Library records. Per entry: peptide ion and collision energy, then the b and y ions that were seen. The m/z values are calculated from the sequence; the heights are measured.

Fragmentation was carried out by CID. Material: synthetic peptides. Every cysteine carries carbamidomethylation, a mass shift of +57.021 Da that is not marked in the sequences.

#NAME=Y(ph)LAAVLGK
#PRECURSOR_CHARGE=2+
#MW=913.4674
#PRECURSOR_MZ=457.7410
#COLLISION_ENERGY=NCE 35
ProductMz;Rel. Int.;annotation
147.113;10;y1
204.134;170;y2
317.218;700;y3
357.121;480;b2
416.287;350;y4
428.158;350;b3
487.324;360;y5
499.195;210;b4
558.361;1000;y6
598.264;550;b5
671.445;20;y7
711.348;290;b6
768.369;40;b7
//

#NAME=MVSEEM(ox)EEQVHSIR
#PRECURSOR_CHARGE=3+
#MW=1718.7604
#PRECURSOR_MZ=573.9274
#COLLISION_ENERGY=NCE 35
ProductMz;Rel. Int.;annotation
231.116;50;b2
512.294;20;y4
637.296;50;y10²⁺
701.817;50;y11²⁺
745.333;1000;y12²⁺
794.867;110;y13²⁺
//

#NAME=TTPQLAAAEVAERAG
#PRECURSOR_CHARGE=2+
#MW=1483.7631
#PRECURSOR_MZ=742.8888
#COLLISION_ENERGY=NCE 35
ProductMz;Rel. Int.;annotation
303.178;30;y3
428.214;10;b4
432.220;50;y4
503.257;80;y5
541.298;20;b5
593.315;150;y12²⁺
602.326;50;y6
612.335;30;b6
641.841;1000;y13²⁺
669.854;380;b13²⁺
683.372;40;b7
692.365;10;y14²⁺
705.373;230;b14²⁺
731.368;50;y7
802.405;90;y8
873.442;100;y9
883.452;30;b9
944.480;100;y10
982.520;40;b10
1053.557;30;b11
1057.564;40;y11
1182.600;20;b12
1282.675;30;y13
//

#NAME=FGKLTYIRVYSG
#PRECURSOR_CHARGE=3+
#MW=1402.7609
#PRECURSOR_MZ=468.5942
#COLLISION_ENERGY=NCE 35
ProductMz;Rel. Int.;annotation
163.071;119;y2
274.166;12;b5²⁺
326.135;36;y3
333.192;60;b3
347.698;60;y6²⁺
355.697;131;b6²⁺
412.239;83;b7²⁺
425.203;36;y4
429.229;71;y7²⁺
446.276;24;b4
490.290;238;b8²⁺
539.824;202;b9²⁺
547.324;60;b5
581.304;202;y5
600.343;24;y10²⁺
621.356;1000;b10²⁺
628.854;71;y11²⁺
664.872;607;b11²⁺
694.388;107;y6
710.387;202;b6
857.452;12;y7
//

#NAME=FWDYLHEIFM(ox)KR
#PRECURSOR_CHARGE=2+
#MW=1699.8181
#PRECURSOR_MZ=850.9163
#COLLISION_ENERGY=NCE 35
ProductMz;Rel. Int.;annotation
303.214;40;y2
334.155;120;b2
420.226;10;y6²⁺
431.698;30;b6²⁺
449.182;210;b3
450.249;80;y3
488.755;140;y7²⁺
496.219;10;b7²⁺
545.297;70;y8²⁺
597.318;200;y4
612.245;130;b4
626.295;40;b9²⁺
626.829;560;y9²⁺
684.342;390;y10²⁺
699.813;50;b10²⁺
710.402;310;y5
725.329;170;b5
763.860;160;b11²⁺
777.382;220;y11²⁺
839.444;450;y6
862.388;170;b6
976.503;1000;y7
991.431;290;b7
1089.587;260;y8
1104.515;290;b8
1251.583;130;b9
1252.651;130;y9
1367.678;100;y10
1398.619;70;b10
1526.714;180;b11
//

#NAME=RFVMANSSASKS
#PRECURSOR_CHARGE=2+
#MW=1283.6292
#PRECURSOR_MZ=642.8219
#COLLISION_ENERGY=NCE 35
ProductMz;Rel. Int.;annotation
403.245;91;b3
441.703;91;y9²⁺
479.246;91;y5
526.253;182;b10²⁺
534.286;182;b4
566.278;91;y6
590.301;1000;b11²⁺
605.323;182;b5
806.398;91;b7
893.430;273;b8
964.467;636;b9
1051.499;727;b10
//

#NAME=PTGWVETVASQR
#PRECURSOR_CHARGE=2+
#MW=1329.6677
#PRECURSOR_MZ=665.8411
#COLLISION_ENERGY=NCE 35
ProductMz;Rel. Int.;annotation
199.108;40;b2
256.129;70;b3
303.178;40;y2
390.210;270;y3
442.208;290;b4
445.241;20;y8²⁺
461.247;470;y4
538.280;20;y9²⁺
541.277;290;b5
560.315;220;y5
566.791;30;y10²⁺
617.315;100;y11²⁺
661.363;50;y6
670.320;30;b6
771.367;60;b7
790.405;1000;y7
870.436;100;b8
889.474;890;y8
941.473;120;b9
1028.505;20;b10
1075.553;130;y9
1132.575;460;y10
1156.563;20;b11
1233.622;70;y11
//

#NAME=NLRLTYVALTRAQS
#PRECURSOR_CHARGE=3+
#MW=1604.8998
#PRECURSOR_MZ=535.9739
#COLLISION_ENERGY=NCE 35
ProductMz;Rel. Int.;annotation
228.134;20;b2
234.108;40;y2
299.687;130;b5²⁺
305.146;50;y3
338.193;50;y6²⁺
373.711;80;y7²⁺
381.219;30;b6²⁺
384.235;20;b3
423.246;50;y8²⁺
430.753;210;b7²⁺
461.247;160;y4
466.272;300;b8²⁺
497.319;40;b4
504.777;60;y9²⁺
522.814;330;b9²⁺
555.301;10;y10²⁺
562.294;290;y5
573.338;290;b10²⁺
598.367;20;b5
651.388;300;b11²⁺
675.378;150;y6
686.907;390;b12²⁺
689.894;30;y12²⁺
746.416;100;y7
750.936;1000;b13²⁺
761.430;80;b6
845.484;20;y8
860.499;110;b7
931.536;100;b8
//

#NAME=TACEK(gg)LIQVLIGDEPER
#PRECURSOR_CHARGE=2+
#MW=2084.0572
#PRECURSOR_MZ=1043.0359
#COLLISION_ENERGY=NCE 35
ProductMz;Rel. Int.;annotation
401.214;210;y3
462.165;20;b4
514.275;10;y9²⁺
530.257;490;y4
645.284;160;y5
702.305;1000;y6
704.303;120;b5
812.457;40;y13²⁺
815.389;540;y7
817.387;190;b6
876.978;30;y14²⁺
928.473;730;y8
930.471;400;b7
956.993;160;y15²⁺
992.512;20;y16²⁺
1027.542;310;y9
1058.530;70;b8
1155.600;620;y10
1157.598;360;b9
1268.684;410;y11
1270.682;300;b10
1381.769;250;y12
1383.766;650;b11
1440.788;50;b12
1555.815;140;b13
1623.906;50;y13
1684.857;110;b14
1752.949;20;y14
1910.953;30;b16
//

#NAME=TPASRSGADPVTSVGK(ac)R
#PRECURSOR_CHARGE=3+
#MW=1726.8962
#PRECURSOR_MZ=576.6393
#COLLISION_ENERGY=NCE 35
ProductMz;Rel. Int.;annotation
175.119;10;y1
199.108;30;b2
251.161;10;y4²⁺
270.145;30;b3
294.677;10;y5²⁺
345.224;130;y2
364.688;10;b8²⁺
402.246;610;y3
422.201;580;b9²⁺
443.261;290;y8²⁺
470.728;190;b10²⁺
501.314;300;y4
513.278;30;b5
520.262;870;b11²⁺
536.293;10;y10²⁺
564.804;190;y11²⁺
570.786;290;b12²⁺
588.346;430;y5
600.310;10;b6
608.320;20;y12²⁺
614.302;110;b13²⁺
657.331;20;b7
663.836;180;b14²⁺
686.371;20;y13²⁺
689.394;1000;y6
692.347;30;b15²⁺
728.369;60;b8
729.887;70;y14²⁺
765.405;230;y15²⁺
777.400;40;b16²⁺
788.462;70;y7
813.932;30;y16²⁺
843.396;380;b9
885.515;270;y8
940.448;20;b10
1039.517;100;b11
//